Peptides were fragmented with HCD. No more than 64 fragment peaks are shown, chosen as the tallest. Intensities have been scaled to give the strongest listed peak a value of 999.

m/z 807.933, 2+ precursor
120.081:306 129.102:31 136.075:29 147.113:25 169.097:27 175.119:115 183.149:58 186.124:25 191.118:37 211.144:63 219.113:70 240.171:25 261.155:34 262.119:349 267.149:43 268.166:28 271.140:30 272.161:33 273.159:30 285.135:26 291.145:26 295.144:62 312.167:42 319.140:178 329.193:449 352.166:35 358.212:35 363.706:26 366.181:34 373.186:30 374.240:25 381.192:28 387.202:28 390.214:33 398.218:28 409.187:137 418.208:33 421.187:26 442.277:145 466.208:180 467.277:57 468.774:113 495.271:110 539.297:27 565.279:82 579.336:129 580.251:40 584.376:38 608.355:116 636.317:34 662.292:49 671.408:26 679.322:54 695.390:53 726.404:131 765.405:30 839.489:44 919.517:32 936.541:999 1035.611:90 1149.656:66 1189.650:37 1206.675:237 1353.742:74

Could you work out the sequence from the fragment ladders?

Taking the precursor at m/z 807.933 with its charge of 2+, we get a neutral mass of 1613.851 Da.

For the y series, read from the C-terminus and start from water plus a proton (19.018):
y1 175.119: +156.101 = R
y3 329.193: +154.074 = a gap, perhaps G + P
y4 442.277: +113.084 = L/I
y5 579.336: +137.059 = H
y6 726.404: +147.068 = F
y7 839.489: +113.085 = L/I
y8 936.541: +97.052 = P
y9 1035.611: +99.070 = V
y10 1149.656: +114.045 = N
y11 1206.675: +57.019 = G
y12 1353.742: +147.067 = F
Gap from the last y ion to MH+: 261.12 = a gap, perhaps F + N

The b-ion series, read from the N-terminus, with a start of 1.007 (one proton):
b2 262.119: +261.112 = a gap, perhaps F + N
b3 409.187: +147.068 = F
b4 466.208: +57.021 = G
b5 580.251: +114.043 = N
b6 679.322: +99.071 = V

These singly charged ions give only part of the sequence: {261.112}FGNVPLFHL{154.074}R. Each L may be isoleucine.

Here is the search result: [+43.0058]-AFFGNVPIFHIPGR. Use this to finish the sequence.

261.112 = [+43.0058]-AF (calculated 261.111)
154.074 = PG (calculated 154.074)
Whole peptide: calculated 1613.847 Da, measured 1613.851.

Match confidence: 99%
Ions assigned:
Imm-F: 120.081
y1: 175.119
internal PI-CO: 183.149
internal PI: 211.144
b2: 262.119
internal FF-CO: 267.149
internal IPG: 268.166
internal GNV: 271.140
internal FH: 285.135
internal FF: 295.144
y3-NH3: 312.167
internal FGN: 319.140
y3: 329.193
internal FFG: 352.166
internal PIF: 358.212
a3: 381.192
internal IFH: 398.218
b3: 409.187
internal FGNV: 418.208
y4: 442.277
b4: 466.208
y8 2+: 468.774
internal PIFH: 495.271
y5: 579.336
b5: 580.251
internal PIFHI: 608.355
b6-NH3: 662.292
b6: 679.322
y6: 726.404
y7: 839.489
y8-NH3: 919.517
y8: 936.541
y9: 1035.611
y10: 1149.656
y11-NH3: 1189.650
y11: 1206.675
y12: 1353.742